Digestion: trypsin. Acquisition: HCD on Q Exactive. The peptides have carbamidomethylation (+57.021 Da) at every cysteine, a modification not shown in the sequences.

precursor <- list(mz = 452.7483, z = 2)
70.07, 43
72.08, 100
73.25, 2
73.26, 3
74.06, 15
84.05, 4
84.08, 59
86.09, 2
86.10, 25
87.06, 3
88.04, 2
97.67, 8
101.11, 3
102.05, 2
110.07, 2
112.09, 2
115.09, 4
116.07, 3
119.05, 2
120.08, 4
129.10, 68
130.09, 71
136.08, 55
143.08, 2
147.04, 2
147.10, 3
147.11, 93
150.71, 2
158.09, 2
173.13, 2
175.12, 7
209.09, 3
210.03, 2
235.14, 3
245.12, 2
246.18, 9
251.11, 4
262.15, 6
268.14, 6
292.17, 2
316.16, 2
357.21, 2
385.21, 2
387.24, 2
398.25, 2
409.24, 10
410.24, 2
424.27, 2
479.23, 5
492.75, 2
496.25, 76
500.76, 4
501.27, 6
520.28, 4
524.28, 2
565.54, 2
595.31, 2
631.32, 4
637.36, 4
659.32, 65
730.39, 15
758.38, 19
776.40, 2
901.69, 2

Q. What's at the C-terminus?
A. K = lysine.

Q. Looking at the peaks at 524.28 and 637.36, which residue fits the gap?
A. Difference 113.08, in line with leucine or isoleucine (L/I) (residue mass 113.08).

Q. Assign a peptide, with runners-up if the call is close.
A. [Gln->pyro-Glu]-QRLDYVK 99%

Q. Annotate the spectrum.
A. {"72.08": "immonium V", "84.05": "a1", "84.08": "immonium K-NH3", "86.10": "immonium L/I", "88.04": "immonium D", "101.11": "immonium K", "112.09": "immonium R-NH3", "129.10": "y1-H2O", "130.09": "y1-NH3", "136.08": "immonium Y", "147.11": "y1", "246.18": "y2", "251.11": "b2-NH3", "268.14": "b2", "409.24": "y3", "479.23": "b4-NH3", "496.25": "b4", "524.28": "y4", "631.32": "a5", "637.36": "y5", "659.32": "b5", "730.39": "a6", "758.38": "b6"}

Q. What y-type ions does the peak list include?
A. y1, y2, y3, y4 and y5.

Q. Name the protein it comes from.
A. Uncharacterized protein (LtaPh_3008400, A0A640KT07, Leishmania tarentolae), residues 161 to 167 (shared; other genes: 3).

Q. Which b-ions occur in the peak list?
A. b2, b4, b5 and b6.

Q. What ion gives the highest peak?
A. m/z 72.08 is due to immonium V, that is, the immonium ion of valine.